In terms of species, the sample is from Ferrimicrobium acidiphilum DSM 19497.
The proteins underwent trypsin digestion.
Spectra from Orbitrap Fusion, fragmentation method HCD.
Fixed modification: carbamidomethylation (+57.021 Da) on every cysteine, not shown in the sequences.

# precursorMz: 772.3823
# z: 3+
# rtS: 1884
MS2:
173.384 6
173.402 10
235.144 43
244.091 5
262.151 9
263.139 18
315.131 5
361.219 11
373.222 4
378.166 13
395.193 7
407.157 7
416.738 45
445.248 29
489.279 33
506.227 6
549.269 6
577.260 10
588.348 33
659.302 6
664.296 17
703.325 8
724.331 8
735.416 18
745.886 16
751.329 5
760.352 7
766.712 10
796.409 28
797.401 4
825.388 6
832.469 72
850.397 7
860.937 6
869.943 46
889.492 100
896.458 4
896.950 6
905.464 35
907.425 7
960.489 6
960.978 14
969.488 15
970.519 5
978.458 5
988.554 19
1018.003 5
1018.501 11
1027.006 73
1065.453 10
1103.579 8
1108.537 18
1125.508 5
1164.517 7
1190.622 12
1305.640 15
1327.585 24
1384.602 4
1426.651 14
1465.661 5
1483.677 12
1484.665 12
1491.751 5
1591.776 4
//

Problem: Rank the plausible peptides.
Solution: VYDQAFTGKDSDVGPFVQVSR
How sure: confident

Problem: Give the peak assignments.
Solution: 235.144 = a2+; 244.091 = int(DQ); 262.151 = y2+; 263.139 = b2+; 315.131 = int(DQA); 361.219 = y3+; 378.166 = b3+; 407.157 = int(YDQ); 416.738 = y7++; 445.248 = y8++; 489.279 = y4+; 506.227 = b4+; 549.269 = a5+; 577.260 = b5+; 588.348 = y5+; 664.296 = b12++; 724.331 = b6+; 735.416 = y6+; 745.886 = y14++; 766.712 = prec-NH3+++; 796.409 = y15++; 825.388 = b7+; 832.469 = y7+; 860.937 = y16-H2O++; 869.943 = y16++; 889.492 = y8+; 896.458 = y17-H2O++; 896.950 = y17-NH3++; 905.464 = y17++; 960.489 = y18-H2O++; 960.978 = y18-NH3++; 969.488 = y18++; 988.554 = y9+; 1018.003 = y19-H2O++; 1018.501 = b19-H2O++; 1027.006 = y19++; 1103.579 = y10+; 1108.537 = y20++; 1190.622 = y11+; 1305.640 = y12+; 1327.585 = b12+; 1426.651 = b13+; 1465.661 = b14-H2O+; 1483.677 = b14+

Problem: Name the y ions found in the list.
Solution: y2, y3, y4, y5, y6, y7, y8, y9, y10, y11, y12, y14, y15, y16, y17, y18, y19 and y20.

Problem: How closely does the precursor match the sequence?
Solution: With a calculated m/z of 772.3816, the error comes to +0.9 ppm.

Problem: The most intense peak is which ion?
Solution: At m/z 889.492: y8+, corresponding to the last 8 residues (GPFVQVSR), charge 1+.

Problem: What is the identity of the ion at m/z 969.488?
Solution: m/z 969.488 is due to y18++, that is, the last 18 residues (QAFTGKDSDVGPFVQVSR), charge 2+.